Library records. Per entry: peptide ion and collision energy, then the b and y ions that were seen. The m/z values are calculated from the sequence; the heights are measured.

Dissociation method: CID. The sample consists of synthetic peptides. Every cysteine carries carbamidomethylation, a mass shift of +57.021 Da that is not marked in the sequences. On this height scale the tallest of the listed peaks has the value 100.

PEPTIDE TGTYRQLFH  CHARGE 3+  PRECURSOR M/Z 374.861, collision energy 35
- 156.077 (8) = y_1
- 159.076 (15) = b_2
- 260.124 (4) = b_3
- 290.148 (8) = b_5 2+
- 350.698 (4) = y_5 2+
- 354.177 (35) = b_6 2+
- 432.230 (23) = y_6 2+
- 482.754 (96) = y_7 2+
- 484.253 (8) = b_8 2+
- 511.264 (100) = y_8 2+

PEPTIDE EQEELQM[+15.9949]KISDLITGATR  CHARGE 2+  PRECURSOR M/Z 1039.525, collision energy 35
- 387.151 (2) = b_3
- 404.225 (9) = y_4
- 505.273 (30) = y_5
- 618.357 (16) = y_6
- 629.278 (2) = b_5
- 725.390 (5) = y_13 2+
- 731.441 (100) = y_7
- 757.336 (7) = b_6
- 781.932 (16) = y_14 2+
- 837.916 (7) = b_14 2+
- 846.468 (42) = y_8
- 901.946 (7) = b_16 2+
- 904.372 (7) = b_7
- 910.975 (19) = y_16 2+
- 933.500 (98) = y_9
- 952.469 (2) = b_17 2+
- 975.004 (14) = y_17 2+
- 1046.584 (49) = y_10
- 1145.551 (19) = b_9
- 1174.679 (37) = y_11
- 1232.583 (7) = b_10
- 1321.714 (28) = y_12
- 1347.610 (40) = b_11
- 1449.773 (14) = y_13
- 1460.694 (5) = b_12
- 1562.857 (9) = y_14
- 1573.778 (12) = b_13
- 1674.825 (5) = b_14
- 1820.942 (2) = y_16
- 1903.932 (2) = b_17

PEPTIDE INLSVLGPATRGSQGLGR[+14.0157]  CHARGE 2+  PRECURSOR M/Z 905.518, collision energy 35
- 341.218 (13) = b_3
- 359.240 (1) = y_3
- 416.262 (8) = y_4
- 428.250 (5) = b_4
- 473.265 (1) = y_9 2+
- 508.783 (4) = y_10 2+
- 527.319 (19) = b_5
- 544.320 (7) = y_5
- 557.310 (15) = y_11 2+
- 561.835 (7) = b_11 2+
- 585.821 (30) = y_12 2+
- 590.346 (4) = b_12 2+
- 631.352 (9) = y_6
- 633.862 (9) = b_13 2+
- 640.403 (12) = b_6
- 642.363 (15) = y_13 2+
- 688.374 (40) = y_7
- 691.897 (18) = y_14 2+
- 697.424 (9) = b_7
- 726.402 (10) = b_15 2+
- 735.413 (16) = y_15 2+
- 782.944 (10) = b_16 2+
- 791.955 (43) = y_16 2+
- 794.477 (3) = b_8
- 811.455 (4) = b_17 2+
- 844.475 (6) = y_8
- 848.976 (27) = y_17 2+
- 865.514 (11) = b_9
- 945.522 (6) = y_9
- 966.562 (3) = b_10
- 1016.560 (2) = y_10
- 1113.612 (21) = y_11
- 1122.663 (29) = b_11
- 1170.634 (16) = y_12
- 1179.684 (7) = b_12
- 1266.716 (100) = b_13
- 1283.718 (13) = y_13
- 1382.786 (1) = y_14
- 1394.775 (13) = b_14
- 1451.797 (6) = b_15
- 1469.818 (2) = y_15
- 1564.881 (14) = b_16
- 1621.902 (51) = b_17

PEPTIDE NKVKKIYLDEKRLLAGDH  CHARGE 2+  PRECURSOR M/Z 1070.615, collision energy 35
- 342.214 (1) = b_3
- 598.404 (1) = b_5
- 711.488 (3) = b_6
- 781.432 (2) = y_7
- 871.538 (3) = b_14 2+
- 874.551 (2) = b_7
- 900.012 (2) = y_15 2+
- 907.057 (2) = b_15 2+
- 909.526 (4) = y_8
- 935.567 (3) = b_16 2+
- 949.547 (2) = y_16 2+
- 987.635 (3) = b_8
- 993.081 (100) = b_17 2+
- 1038.569 (7) = y_9
- 1102.662 (8) = b_9
- 1153.596 (3) = y_10
- 1231.704 (4) = b_10
- 1266.680 (2) = y_11
- 1359.799 (2) = b_11
- 1429.743 (5) = y_12
- 1515.901 (2) = b_12
- 1542.828 (3) = y_13
- 1670.922 (2) = y_14
- 1742.069 (2) = b_14
- 1813.106 (1) = b_15

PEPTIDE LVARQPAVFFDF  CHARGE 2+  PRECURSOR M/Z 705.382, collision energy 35
- 281.113 (12) = y_2
- 428.182 (9) = y_3
- 491.795 (12) = b_9 2+
- 563.788 (1) = y_9 2+
- 565.329 (15) = b_10 2+
- 568.357 (30) = b_5
- 575.250 (50) = y_4
- 599.306 (1) = y_10 2+
- 622.843 (80) = b_11 2+
- 648.840 (3) = y_11 2+
- 665.409 (2) = b_6
- 674.318 (10) = y_5
- 736.446 (7) = b_7
- 835.515 (100) = b_8
- 842.408 (25) = y_7
- 982.583 (33) = b_9
- 1129.652 (21) = b_10
- 1244.679 (4) = b_11

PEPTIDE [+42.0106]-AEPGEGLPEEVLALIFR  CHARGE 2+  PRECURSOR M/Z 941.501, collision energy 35
- 322.187 (6) = y_2
- 435.271 (8) = y_3
- 526.214 (2) = b_5
- 548.355 (4) = y_4
- 583.236 (8) = b_6
- 619.393 (3) = y_5
- 696.320 (6) = b_7
- 732.477 (3) = y_6
- 820.456 (100) = y_15 2+
- 884.978 (16) = y_16 2+
- 1150.526 (2) = b_11
- 1186.683 (26) = y_10
- 1263.610 (1) = b_12
- 1299.767 (1) = y_11
- 1334.647 (4) = b_13
- 1356.789 (5) = y_12
- 1447.731 (7) = b_14
- 1560.816 (9) = b_15
- 1707.884 (6) = b_16

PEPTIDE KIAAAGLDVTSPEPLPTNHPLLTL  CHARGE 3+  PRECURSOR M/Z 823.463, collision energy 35
- 233.150 (1) = y_2
- 370.719 (1) = b_8 2+
- 384.261 (3) = b_4
- 455.298 (3) = b_5
- 503.290 (31) = y_9 2+
- 512.319 (1) = b_6
- 514.293 (4) = b_11 2+
- 556.370 (6) = y_5
- 562.819 (2) = b_12 2+
- 608.358 (80) = y_11 2+
- 625.403 (8) = b_7
- 627.340 (21) = b_13 2+
- 672.880 (1) = y_12 2+
- 675.867 (10) = b_14 2+
- 693.429 (6) = y_6
- 721.406 (100) = y_13 2+
- 732.409 (40) = b_15 2+
- 740.430 (8) = b_8
- 764.922 (27) = y_14 2+
- 780.935 (7) = b_16 2+
- 807.472 (3) = y_7
- 815.446 (4) = y_15 2+
- 839.499 (7) = b_9
- 864.980 (2) = y_16 2+
- 888.481 (3) = b_18 2+
- 908.520 (2) = y_8
- 922.494 (8) = y_17 2+
- 940.546 (16) = b_10
- 957.010 (6) = b_19 2+
- 979.036 (1) = y_18 2+
- 1005.573 (68) = y_9
- 1007.546 (12) = y_19 2+
- 1027.578 (51) = b_11
- 1043.065 (3) = y_20 2+
- 1062.078 (11) = b_21 2+
- 1078.583 (2) = y_21 2+
- 1114.102 (3) = y_22 2+
- 1118.657 (61) = y_10
- 1169.144 (8) = b_23 2+
- 1170.644 (6) = y_23 2+
- 1215.710 (29) = y_11
- 1253.674 (42) = b_13
- 1344.752 (2) = y_12
- 1441.805 (7) = y_13
- 1463.810 (10) = b_15

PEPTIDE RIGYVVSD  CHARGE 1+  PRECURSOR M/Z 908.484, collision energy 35
- 320.145 (4) = y_3
- 327.214 (2) = b_3
- 419.214 (4) = y_4
- 490.277 (8) = b_4
- 582.277 (3) = y_5
- 589.346 (9) = b_5
- 688.414 (17) = b_6
- 752.383 (3) = y_7
- 775.446 (100) = b_7

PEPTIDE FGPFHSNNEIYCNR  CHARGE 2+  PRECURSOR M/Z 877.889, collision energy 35
- 289.162 (2) = y_2
- 302.150 (2) = b_3
- 449.193 (16) = y_3
- 541.738 (2) = y_8 2+
- 586.277 (38) = b_5
- 612.256 (40) = y_4
- 653.783 (38) = y_10 2+
- 673.309 (11) = b_6
- 725.340 (19) = y_5
- 727.318 (3) = y_11 2+
- 775.844 (63) = y_12 2+
- 787.352 (7) = b_7
- 804.355 (26) = y_13 2+
- 854.383 (12) = y_6
- 901.395 (4) = b_8
- 968.425 (13) = y_7
- 1030.438 (11) = b_9
- 1082.468 (31) = y_8
- 1143.522 (24) = b_10
- 1169.500 (100) = y_9
- 1306.585 (39) = b_11
- 1453.628 (7) = y_11
- 1466.616 (2) = b_12
- 1580.659 (3) = b_13

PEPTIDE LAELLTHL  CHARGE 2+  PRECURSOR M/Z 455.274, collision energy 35
- 132.102 (6) = y_1
- 185.128 (31) = b_2
- 242.150 (2) = y_4 2+
- 269.161 (8) = y_2
- 298.692 (2) = y_5 2+
- 314.171 (21) = b_3
- 363.213 (8) = y_6 2+
- 370.208 (32) = y_3
- 389.727 (100) = b_7 2+
- 398.732 (30) = y_7 2+
- 427.255 (47) = b_4
- 483.293 (40) = y_4
- 540.339 (17) = b_5
- 596.377 (33) = y_5
- 641.387 (4) = b_6
- 725.419 (76) = y_6
- 778.446 (42) = b_7
- 796.456 (12) = y_7

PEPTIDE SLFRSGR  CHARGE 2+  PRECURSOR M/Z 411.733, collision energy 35
- 175.119 (39) = y_1
- 201.123 (52) = b_2
- 232.140 (13) = y_2
- 238.140 (6) = y_4 2+
- 311.675 (52) = y_5 2+
- 319.172 (100) = y_3
- 324.677 (3) = b_6 2+
- 348.192 (10) = b_3
- 368.217 (26) = y_6 2+
- 475.274 (13) = y_4
- 504.293 (32) = b_4
- 591.325 (6) = b_5
- 622.342 (26) = y_5
- 648.346 (58) = b_6